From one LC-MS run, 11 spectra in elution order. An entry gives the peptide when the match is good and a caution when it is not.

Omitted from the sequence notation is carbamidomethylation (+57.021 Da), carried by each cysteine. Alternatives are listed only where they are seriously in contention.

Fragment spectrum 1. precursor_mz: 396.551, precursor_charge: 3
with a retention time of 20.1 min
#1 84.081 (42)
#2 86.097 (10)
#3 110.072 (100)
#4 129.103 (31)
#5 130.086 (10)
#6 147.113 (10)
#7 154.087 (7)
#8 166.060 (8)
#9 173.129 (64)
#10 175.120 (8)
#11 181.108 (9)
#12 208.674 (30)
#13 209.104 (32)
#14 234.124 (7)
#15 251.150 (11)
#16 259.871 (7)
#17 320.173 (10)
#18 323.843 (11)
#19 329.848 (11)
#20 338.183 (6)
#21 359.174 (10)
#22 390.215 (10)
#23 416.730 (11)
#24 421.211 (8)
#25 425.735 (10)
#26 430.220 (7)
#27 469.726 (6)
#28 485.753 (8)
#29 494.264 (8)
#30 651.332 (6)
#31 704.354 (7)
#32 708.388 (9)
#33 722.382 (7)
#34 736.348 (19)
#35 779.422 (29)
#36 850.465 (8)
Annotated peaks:
147.11 y1 +K
708.39 y7
779.42 y8 +A
390.22 y8^2
850.47 y9 +A
425.74 y9^2
494.26 y10^2 +H
329.85 y10^3
338.18 b3 +SIH
129.10 y1-18
130.09 y1-17
485.75 y10-17^2
320.17 b3-18
173.13 a2
181.11 int(HA-28)
209.10 int(HA)
251.15 int(IH)
84.08 Imm-K-17
86.10 Imm-L/I
110.07 Imm-H
Candidates, best first:
- SIHAAGGRPGHK - very likely

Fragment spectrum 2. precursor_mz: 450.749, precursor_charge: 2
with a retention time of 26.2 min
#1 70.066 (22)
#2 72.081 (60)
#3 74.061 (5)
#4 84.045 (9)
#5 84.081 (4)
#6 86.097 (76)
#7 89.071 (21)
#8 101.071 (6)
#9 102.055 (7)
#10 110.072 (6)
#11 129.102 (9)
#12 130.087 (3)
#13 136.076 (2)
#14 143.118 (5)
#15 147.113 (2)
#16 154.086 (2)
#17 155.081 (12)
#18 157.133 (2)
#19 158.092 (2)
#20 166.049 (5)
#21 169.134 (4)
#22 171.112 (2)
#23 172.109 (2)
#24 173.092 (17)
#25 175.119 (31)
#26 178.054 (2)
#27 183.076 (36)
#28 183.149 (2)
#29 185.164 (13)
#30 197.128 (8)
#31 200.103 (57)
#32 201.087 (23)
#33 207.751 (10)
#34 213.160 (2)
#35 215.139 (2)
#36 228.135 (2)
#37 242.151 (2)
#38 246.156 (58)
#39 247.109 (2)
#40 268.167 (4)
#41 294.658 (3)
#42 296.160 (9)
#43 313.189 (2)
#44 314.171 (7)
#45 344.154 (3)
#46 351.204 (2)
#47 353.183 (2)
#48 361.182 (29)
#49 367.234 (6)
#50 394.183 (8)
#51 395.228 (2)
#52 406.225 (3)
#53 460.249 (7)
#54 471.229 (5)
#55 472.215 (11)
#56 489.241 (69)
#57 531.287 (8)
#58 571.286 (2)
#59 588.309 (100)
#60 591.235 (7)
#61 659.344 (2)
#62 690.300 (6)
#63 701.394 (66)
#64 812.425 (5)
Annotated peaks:
175.12 y1 +R
361.18 y3 +AD
460.25 y4 +V
531.29 y5 +A
588.31 y6 +G
294.66 y6^2
701.39 y7 +I
351.20 y7^2
200.10 b2 +AQ
313.19 b3 +I
158.09 y1-17
344.15 y3-17
571.29 y6-17
812.43 y8-17
406.23 y8-18^2
183.08 b2-17
296.16 b3-17
353.18 b4-17
172.11 a2
143.12 int(IG-28)
171.11 int(IG)
228.14 int(GAV)
242.15 int(QI)
72.08 Imm-V
84.05 Imm-Q-17
86.10 Imm-L/I
101.07 Imm-Q
Candidates, best first:
- AQIGAVADR - near certain

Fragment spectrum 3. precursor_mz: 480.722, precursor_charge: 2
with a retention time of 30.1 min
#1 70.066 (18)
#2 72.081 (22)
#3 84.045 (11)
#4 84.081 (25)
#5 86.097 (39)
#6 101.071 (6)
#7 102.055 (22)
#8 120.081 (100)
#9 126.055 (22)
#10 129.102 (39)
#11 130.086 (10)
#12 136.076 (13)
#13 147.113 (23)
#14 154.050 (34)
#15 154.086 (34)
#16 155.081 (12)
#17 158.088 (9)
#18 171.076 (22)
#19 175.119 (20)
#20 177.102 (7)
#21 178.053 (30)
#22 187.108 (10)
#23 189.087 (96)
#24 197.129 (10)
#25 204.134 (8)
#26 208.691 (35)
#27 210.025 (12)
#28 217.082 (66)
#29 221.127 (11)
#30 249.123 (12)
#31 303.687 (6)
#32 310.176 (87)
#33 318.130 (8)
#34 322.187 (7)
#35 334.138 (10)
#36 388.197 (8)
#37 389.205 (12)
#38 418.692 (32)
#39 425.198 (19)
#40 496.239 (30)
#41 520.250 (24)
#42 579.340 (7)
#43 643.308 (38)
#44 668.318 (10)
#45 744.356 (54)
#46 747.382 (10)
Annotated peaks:
147.11 y1 +K
310.18 y2 +Y
425.20 y3 +D
496.24 y4 +A
643.31 y5 +F
744.36 y6 +T
217.08 b2 +SE
318.13 b3 +T
129.10 y1-18
130.09 y1-17
189.09 a2
221.13 int(TF-28)
249.12 int(TF)
334.14 int(FAD)
84.05 Imm-E-18
84.08 Imm-K-17
102.06 Imm-E
120.08 Imm-F
136.08 Imm-Y
Candidates, best first:
- SETFADYK - very likely

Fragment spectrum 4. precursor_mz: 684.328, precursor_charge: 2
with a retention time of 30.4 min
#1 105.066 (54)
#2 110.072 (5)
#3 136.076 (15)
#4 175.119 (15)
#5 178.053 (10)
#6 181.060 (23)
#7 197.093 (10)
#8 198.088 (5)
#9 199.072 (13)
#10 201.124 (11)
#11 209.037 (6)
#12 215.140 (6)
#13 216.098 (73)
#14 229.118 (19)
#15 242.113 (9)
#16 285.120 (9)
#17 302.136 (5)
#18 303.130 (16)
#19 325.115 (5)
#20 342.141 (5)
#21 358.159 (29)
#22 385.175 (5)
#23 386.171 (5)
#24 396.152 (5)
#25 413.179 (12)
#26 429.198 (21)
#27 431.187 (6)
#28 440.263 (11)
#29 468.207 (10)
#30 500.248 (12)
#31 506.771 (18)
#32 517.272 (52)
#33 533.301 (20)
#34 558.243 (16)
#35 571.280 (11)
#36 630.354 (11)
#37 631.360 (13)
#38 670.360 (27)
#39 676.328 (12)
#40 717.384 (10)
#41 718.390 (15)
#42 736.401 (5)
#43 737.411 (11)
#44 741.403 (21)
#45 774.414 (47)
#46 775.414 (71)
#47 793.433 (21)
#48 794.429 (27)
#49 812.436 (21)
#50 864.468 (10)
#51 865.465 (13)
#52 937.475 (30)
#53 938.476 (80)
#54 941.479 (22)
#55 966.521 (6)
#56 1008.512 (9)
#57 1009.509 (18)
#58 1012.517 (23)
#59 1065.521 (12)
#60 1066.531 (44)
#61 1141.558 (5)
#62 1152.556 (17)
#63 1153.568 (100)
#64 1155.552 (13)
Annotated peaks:
175.12 y1 +R
517.27 y5
630.35 y6 +L
717.38 y7 +S
774.41 y8 +G
937.48 y9 +Y
1008.51 y10 +A
1065.52 y11 +G
1152.56 y12 +S
216.10 b2 +SQ
303.13 b3 +S
431.19 b5 +GA
500.25 y5-17
198.09 b2-18
199.07 b2-17
285.12 b3-18
342.14 b4-18
413.18 b5-18
136.08 Imm-Y
Candidates, best first:
- SQSGAYGSLPTSGR - near certain

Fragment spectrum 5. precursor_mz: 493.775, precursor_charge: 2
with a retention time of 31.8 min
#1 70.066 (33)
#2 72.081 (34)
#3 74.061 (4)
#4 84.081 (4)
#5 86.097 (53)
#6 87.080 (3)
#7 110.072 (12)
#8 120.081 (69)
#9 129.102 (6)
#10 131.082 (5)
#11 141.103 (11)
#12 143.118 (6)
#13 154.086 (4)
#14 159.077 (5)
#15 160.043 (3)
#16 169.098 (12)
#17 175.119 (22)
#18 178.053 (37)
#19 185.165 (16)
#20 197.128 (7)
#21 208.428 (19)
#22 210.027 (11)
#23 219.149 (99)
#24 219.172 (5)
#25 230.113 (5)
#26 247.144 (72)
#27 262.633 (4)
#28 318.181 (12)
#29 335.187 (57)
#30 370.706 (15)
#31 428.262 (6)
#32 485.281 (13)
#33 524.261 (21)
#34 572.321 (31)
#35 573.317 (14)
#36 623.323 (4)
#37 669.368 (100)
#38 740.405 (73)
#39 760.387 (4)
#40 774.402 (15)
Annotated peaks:
175.12 y1 +R
428.26 y4 +PGV
485.28 y5 +G
572.32 y6 +S
669.37 y7 +P
335.19 y7^2
740.41 y8 +A
370.71 y8^2
247.14 b2 +FV
318.18 b3 +A
219.15 a2
141.10 int(AP-28)
169.10 int(AP)
70.07 Imm-P
72.08 Imm-V
120.08 Imm-F
Candidates, best first:
- FVAPSGPGVR - near certain

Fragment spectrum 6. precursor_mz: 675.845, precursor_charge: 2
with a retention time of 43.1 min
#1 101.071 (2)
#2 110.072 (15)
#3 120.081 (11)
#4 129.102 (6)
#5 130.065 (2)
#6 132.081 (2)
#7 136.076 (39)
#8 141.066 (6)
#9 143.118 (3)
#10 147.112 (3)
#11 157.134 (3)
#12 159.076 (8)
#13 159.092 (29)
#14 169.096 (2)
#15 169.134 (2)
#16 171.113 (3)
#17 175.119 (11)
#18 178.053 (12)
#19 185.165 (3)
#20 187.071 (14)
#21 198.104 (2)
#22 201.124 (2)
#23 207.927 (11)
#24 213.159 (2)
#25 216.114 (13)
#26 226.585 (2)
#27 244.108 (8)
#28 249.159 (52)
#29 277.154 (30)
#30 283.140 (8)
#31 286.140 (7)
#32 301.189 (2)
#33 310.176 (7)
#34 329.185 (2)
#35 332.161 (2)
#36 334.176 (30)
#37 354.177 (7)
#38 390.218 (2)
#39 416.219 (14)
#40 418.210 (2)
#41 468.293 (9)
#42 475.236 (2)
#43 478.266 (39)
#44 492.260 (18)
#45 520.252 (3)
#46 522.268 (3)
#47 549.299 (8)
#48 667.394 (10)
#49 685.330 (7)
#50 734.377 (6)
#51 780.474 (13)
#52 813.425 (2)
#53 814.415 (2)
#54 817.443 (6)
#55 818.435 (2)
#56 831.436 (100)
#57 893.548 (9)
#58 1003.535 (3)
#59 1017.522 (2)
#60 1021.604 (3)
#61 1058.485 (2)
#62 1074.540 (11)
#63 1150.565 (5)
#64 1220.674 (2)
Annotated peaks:
147.11 y1 +K
310.18 y2 +Y
478.27 y4 +PA
549.30 y5 +A
734.38 y7 +GQ
831.44 y8 +P
416.22 y8^2
1017.52 y9 +W
1074.54 y10 +G
277.15 b2 +YL
334.18 b3 +G
520.25 b4 +W
129.10 y1-18
814.42 y8-17
249.16 a2
492.26 a4
143.12 int(LG-28)
169.10 int(AP)
171.11 int(LG)
216.11 int(GW-28)
244.11 int(GW)
283.14 int(PGQ)
332.16 int(PAY)
354.18 int(PGQA)
522.27 int(PGQAPA)
101.07 Imm-Q
136.08 Imm-Y
159.09 Imm-W
Candidates, best first:
- YLGWPGQAPAYK - near certain

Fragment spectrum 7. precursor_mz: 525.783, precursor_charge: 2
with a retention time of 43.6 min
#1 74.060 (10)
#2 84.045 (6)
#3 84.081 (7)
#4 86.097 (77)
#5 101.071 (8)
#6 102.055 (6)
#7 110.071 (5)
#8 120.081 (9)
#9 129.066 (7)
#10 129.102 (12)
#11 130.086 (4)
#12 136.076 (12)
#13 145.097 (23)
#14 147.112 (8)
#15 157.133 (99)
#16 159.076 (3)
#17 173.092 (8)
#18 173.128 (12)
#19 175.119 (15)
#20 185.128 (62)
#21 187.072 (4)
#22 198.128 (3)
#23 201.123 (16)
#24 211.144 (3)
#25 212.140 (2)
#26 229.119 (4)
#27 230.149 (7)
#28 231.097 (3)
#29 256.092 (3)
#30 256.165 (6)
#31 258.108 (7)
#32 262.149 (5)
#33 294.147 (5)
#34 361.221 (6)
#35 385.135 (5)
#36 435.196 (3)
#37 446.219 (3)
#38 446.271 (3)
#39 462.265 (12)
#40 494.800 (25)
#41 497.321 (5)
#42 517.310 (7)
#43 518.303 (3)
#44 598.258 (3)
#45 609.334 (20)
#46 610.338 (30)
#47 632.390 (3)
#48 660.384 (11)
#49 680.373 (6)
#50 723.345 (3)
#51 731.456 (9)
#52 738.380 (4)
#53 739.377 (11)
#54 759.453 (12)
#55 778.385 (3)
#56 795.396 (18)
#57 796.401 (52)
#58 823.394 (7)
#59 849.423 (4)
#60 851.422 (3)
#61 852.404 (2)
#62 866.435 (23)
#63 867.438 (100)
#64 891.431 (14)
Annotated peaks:
175.12 y1 +R
262.15 y2 +S
361.22 y3 +V
462.27 y4 +T
609.33 y5 +F
738.38 y6 +E
795.40 y7 +G
866.44 y8 +A
185.13 b2 +AL
256.17 b3 +A
157.13 a2
101.07 int(AG-28)
129.07 int(AG)
159.08 int(GE-28)
173.13 int(TV-28)
187.07 int(GE)
201.12 int(TV)
258.11 int(AGE)
74.06 Imm-T
84.05 Imm-E-18
86.10 Imm-L/I
102.06 Imm-E
120.08 Imm-F
Candidates, best first:
- ALAGEFTVSR - near certain

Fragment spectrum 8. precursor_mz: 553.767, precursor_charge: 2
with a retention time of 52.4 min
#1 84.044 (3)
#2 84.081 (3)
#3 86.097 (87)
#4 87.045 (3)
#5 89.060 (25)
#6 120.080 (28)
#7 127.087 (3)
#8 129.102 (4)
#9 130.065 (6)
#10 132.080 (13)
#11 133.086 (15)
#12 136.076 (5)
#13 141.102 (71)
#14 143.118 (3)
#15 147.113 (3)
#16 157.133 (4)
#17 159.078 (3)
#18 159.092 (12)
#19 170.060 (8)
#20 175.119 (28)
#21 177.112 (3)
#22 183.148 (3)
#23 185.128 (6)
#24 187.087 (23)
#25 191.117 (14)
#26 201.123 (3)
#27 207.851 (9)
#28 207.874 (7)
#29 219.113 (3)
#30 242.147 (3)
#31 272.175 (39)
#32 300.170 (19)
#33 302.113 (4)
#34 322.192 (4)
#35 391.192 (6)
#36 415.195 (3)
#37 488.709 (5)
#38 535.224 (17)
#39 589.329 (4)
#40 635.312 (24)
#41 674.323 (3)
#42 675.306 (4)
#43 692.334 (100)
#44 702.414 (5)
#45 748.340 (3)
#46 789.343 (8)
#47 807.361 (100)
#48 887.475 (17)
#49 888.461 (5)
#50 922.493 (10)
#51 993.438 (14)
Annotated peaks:
175.12 y1 +R
391.19 y3 +TD
635.31 y5 +PF
692.33 y6 +G
807.36 y7 +D
993.44 y8 +W
300.17 b2 +LW
415.20 b3 +D
674.32 y6-18
675.31 y6-17
789.34 y7-18
488.71 y8-17^2
272.18 a2
302.11 int(WD)
86.10 Imm-L/I
120.08 Imm-F
159.09 Imm-W
Candidates, best first:
- LWDGPFTDR - near certain
Further peaks fit a co-eluting peptide: LAGYLETLAR, 2+, precursor 553.81. Ions: b2 185.13, b3 242.15, y5 589.33, y6 702.41, y8 922.49

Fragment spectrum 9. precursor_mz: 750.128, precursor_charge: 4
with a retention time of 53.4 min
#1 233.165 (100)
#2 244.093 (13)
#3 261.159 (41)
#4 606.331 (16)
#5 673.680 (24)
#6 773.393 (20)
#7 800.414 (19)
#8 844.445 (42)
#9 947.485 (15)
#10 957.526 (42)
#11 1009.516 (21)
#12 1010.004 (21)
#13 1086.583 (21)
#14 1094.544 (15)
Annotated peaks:
606.33 y5
800.41 y7 +GH
947.49 y8 +F
1094.54 y9 +F
1009.52 y18^2
261.16 b2 +FI
233.17 a2
244.09 int(QD)
Candidates, best first:
- FIYEQDIAPNLKDGDAIFFGHGFNIR - toss-up

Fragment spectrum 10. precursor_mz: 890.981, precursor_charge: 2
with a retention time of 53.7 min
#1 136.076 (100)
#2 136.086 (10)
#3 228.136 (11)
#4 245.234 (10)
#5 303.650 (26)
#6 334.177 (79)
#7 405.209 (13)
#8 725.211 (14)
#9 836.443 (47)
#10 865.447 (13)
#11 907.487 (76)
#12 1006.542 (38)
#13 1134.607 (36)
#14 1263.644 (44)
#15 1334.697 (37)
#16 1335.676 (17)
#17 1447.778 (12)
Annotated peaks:
836.44 y7
907.49 y8 +A
1006.54 y9 +V
1134.61 y10 +Q
1263.64 y11 +E
1334.70 y12 +A
1447.78 y13 +L
334.18 b3 +LGY
405.21 int(YQL)
136.08 Imm-Y
Candidates, best first:
- LGYLAEQVAYQLDGIK - very likely

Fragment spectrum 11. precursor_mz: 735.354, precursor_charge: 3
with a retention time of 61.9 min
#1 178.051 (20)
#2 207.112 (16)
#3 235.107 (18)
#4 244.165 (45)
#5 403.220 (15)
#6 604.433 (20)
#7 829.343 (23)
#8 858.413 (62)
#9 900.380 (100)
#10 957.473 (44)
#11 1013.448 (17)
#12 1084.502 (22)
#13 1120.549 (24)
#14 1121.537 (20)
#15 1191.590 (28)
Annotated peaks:
244.17 y2 +PK
858.41 y7
1120.55 y9 +YV
1191.59 y10 +A
829.34 b8
900.38 b9 +A
1084.50 b11 +IA
207.11 int(AY-28)
235.11 int(AY)
Candidates, best first:
- SHIGGDDFAIAYVDEIEQPK - very likely

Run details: Species sampled: Amycolatopsis mediterranei S699. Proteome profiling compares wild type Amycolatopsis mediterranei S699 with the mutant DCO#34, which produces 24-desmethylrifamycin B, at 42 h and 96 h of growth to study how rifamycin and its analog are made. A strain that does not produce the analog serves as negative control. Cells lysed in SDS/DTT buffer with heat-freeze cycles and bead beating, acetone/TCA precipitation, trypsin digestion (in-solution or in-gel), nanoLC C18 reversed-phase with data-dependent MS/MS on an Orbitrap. The digest was prepared with trypsin. The mass spectrometer was Q Exactive.